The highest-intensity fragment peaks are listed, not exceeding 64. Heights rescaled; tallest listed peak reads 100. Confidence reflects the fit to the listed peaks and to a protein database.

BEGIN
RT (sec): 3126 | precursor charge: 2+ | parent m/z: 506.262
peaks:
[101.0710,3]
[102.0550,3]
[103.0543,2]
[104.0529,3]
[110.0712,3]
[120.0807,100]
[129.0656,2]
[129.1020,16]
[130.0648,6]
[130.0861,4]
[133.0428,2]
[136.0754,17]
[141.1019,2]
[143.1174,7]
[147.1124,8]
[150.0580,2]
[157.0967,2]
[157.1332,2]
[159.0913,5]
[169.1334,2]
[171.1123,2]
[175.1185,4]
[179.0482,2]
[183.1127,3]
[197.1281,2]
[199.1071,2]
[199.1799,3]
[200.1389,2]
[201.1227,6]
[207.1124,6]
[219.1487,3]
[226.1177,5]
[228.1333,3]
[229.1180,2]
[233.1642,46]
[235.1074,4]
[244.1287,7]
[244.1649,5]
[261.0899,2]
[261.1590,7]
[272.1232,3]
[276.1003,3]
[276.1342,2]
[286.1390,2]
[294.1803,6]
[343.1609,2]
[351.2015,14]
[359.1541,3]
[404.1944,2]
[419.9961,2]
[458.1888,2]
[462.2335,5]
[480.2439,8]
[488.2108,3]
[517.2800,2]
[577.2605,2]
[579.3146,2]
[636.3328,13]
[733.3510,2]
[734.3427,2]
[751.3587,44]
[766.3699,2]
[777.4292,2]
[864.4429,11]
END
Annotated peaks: 147.11 y1; 294.18 y2; 351.20 y3; 480.24 y4; 579.31 y5; 636.33 y6; 751.36 y7; 864.44 y8; 261.16 b2; 129.10 y1-H2O; 130.09 y1-NH3; 462.23 y4-H2O; 733.35 y7-H2O; 233.16 a2; 157.10 internal GV; 201.12 internal LD-CO; 229.12 internal LD; 272.12 internal DGV; 286.14 internal LDG; 343.16 internal GVEG; 102.06 Imm-E; 120.08 Imm-F
Interpretation: FLDGVEGFK
Est. probability: 0.99
Modifications: none | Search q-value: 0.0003 | From protein: Guanylate-binding protein 7-like (LOC116302813, A0A6P8IMI9) | Residues: 270-278 | Precursor neutral mass: 1010.509 Da | Residues whose order the peaks leave open: none

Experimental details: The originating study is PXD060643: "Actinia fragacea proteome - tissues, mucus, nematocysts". The origin of the sample is Actinia fragacea. The sample was digested using trypsin. Spectrometer: Q Exactive HF.